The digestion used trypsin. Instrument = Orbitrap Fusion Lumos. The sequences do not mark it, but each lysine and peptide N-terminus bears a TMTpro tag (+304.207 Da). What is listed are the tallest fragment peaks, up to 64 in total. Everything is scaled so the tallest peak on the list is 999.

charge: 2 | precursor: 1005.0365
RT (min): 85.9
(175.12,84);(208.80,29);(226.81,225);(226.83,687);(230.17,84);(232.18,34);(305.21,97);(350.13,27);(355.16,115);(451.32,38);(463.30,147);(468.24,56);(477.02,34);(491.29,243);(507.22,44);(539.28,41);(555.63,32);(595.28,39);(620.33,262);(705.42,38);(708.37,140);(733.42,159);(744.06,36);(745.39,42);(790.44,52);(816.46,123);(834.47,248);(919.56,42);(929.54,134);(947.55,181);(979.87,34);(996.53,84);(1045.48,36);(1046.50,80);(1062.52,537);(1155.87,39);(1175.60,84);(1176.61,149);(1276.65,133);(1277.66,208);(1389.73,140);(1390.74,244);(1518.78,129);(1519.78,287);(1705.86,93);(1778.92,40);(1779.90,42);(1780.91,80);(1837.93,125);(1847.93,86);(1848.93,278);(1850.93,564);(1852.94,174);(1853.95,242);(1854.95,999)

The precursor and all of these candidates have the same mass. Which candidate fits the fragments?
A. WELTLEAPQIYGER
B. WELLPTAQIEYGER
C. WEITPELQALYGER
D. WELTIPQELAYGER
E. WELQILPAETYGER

Choose D, WELTIPQELAYGER. Matching b and y ions: 11 for A, 7 for B, 10 for C, 13 for D and 7 for E.

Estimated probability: 0.99
Annotation:
y1: 175.12
intact tag: 305.21
int. YGE: 350.13
int. PQE: 355.16
a1: 463.30
int. IPQE: 468.24
b1: 491.29
y4-NH3: 507.22
int. PQELA: 539.28
y5: 595.28
b2: 620.33
a3: 705.42
y6: 708.37
b3: 733.42
b4-H2O: 816.46
b4: 834.47
a5: 919.56
b5-H2O: 929.54
b5: 947.55
precursor-NH3++: 996.53
y9-NH3: 1045.48
y9: 1062.52
y10: 1175.60
y11: 1276.65
y12: 1389.73
y13: 1518.78